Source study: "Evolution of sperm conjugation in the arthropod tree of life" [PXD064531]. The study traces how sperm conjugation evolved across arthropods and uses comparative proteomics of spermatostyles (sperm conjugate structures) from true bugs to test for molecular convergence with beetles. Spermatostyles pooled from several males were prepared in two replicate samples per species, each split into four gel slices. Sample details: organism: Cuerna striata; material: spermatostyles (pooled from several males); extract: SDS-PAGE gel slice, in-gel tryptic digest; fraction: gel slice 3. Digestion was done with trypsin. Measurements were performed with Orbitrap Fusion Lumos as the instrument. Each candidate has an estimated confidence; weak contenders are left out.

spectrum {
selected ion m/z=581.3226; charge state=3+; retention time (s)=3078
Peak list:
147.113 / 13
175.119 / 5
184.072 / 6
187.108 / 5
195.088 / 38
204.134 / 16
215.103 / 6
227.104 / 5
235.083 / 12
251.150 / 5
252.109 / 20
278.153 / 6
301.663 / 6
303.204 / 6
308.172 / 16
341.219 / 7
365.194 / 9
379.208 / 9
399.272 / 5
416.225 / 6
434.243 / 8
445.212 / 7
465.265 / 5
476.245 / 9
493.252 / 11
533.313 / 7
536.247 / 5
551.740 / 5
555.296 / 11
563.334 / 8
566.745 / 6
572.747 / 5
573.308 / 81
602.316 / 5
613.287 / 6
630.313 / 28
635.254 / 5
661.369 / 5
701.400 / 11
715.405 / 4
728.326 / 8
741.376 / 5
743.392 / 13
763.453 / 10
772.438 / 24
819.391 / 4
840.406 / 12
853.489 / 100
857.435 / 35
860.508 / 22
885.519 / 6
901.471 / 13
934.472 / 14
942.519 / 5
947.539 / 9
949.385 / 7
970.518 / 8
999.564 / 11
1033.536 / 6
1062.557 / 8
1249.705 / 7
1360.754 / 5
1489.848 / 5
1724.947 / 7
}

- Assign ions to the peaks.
  y5 = 573.308, b7 = 857.435, b5 = 630.313, y7 = 772.438, b2 = 252.109, y1 = 147.113, b6 = 743.392, b2-17 = 235.083, b7-17 = 840.406, y5-18 = 555.296, b4 = 493.252, y9 = 999.564, y6 = 701.400, b3 = 365.194, int(HLQ) = 379.208, b8 = 970.518, y11 = 1249.705, int(LNI) = 341.219, y8 = 885.519, y2 = 278.153, b5-17 = 613.287, y12-17 = 1360.754, a5 = 602.316, int(HL) = 251.150

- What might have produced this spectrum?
  NHLQHLNIAKPPTMK
Match probability: 99%

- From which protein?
  Carboxylic ester hydrolase (g.39966, A0A1B6F8S3, Cuerna arida), residues 519 to 533 (not unique: other genes encoding it, 1).